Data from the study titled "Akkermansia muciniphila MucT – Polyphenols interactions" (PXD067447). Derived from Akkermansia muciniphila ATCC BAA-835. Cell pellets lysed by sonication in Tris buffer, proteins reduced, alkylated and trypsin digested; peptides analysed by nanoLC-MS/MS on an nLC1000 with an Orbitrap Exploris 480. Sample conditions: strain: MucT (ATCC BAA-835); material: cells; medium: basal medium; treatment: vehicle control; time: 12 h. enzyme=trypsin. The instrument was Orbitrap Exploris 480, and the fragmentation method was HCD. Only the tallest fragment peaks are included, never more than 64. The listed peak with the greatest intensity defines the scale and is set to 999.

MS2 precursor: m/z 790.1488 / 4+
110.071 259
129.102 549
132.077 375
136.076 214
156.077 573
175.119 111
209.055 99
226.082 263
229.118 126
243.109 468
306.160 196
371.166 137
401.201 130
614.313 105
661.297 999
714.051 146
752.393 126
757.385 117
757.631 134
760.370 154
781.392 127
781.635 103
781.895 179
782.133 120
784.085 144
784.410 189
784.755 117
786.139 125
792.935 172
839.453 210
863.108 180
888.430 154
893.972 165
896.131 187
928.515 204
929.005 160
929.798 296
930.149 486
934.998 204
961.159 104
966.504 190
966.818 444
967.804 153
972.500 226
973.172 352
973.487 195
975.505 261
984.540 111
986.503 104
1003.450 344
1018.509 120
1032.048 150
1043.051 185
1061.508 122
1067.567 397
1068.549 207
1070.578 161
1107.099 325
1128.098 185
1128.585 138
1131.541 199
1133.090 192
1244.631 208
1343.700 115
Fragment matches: [(110.071, "H immonium"), (136.076, "Y immonium"), (175.119, "y1"), (226.082, "b2-NH3"), (229.118, "internal DL"), (243.109, "b2"), (306.160, "y2"), (371.166, "b3"), (614.313, "y10-NH3++"), (661.297, "y5"), (757.385, "b20+++"), (760.370, "y6"), (792.935, "y13++"), (863.108, "y22+++"), (888.430, "y7"), (893.972, "y15++"), (896.131, "y23+++"), (929.798, "y24+++"), (966.504, "y16-H2O++"), (972.500, "y25+++"), (975.505, "y16++"), (1003.450, "y8"), (1032.048, "y17++"), (1067.567, "y18++"), (1131.541, "y9"), (1133.090, "y19++"), (1244.631, "y10"), (1343.700, "y11")]
Candidate: NQQTVANHMAIYSDLKVLKDQVPEEMR
Match confidence: 0.99
Modified residues: none
Chemical formula: C135H221N39O44S2
Monoisotopic mass: 3156.5696 Da
Precursor mass error: -1.1 ppm
Matched intensity: 47%
Source protein: Sulfatase (Amuc_1074, B2UR15)
Order taken from the database: N1-Q2, A6-H8, S13-D14, L15-K16, P23-E25